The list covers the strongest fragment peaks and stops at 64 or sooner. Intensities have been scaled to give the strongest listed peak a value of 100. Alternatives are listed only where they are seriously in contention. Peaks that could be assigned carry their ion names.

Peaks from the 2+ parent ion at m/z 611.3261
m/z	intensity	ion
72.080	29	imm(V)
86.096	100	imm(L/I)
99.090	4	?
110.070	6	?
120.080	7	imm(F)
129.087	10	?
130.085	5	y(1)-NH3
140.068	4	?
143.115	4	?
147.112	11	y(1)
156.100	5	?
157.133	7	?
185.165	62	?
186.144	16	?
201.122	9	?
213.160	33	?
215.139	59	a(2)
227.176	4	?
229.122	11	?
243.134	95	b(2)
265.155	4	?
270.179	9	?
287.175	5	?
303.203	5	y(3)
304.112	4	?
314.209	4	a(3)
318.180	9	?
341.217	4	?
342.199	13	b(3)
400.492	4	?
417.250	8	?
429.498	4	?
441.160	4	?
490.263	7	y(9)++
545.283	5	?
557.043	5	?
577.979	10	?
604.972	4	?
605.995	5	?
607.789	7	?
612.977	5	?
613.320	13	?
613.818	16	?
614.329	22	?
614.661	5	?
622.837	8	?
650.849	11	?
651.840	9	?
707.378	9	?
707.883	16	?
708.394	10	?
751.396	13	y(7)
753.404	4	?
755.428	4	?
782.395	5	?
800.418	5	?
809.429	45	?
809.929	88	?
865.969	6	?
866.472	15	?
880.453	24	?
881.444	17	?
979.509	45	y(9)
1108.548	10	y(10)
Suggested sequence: IEVEDSVFGVK
Conf.: 90%
PTMs: none | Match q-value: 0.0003 | Protein: Na(+)-translocating NADH-quinone reductase subunit F (nqrF, G4STF8) | Species: Methylotuvimicrobium alcaliphilum | Precursor neutral mass: 1220.638 Da

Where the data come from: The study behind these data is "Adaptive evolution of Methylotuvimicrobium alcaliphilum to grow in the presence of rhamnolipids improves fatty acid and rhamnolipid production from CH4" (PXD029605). Sample from Methylotuvimicrobium alcaliphilum 20Z. Experimental condition: material: cells; medium: Pi medium with methane. Enzyme used for proteolysis: trypsin. Measurements were performed with 6550 iFunnel Q-TOF LC/MS as the instrument.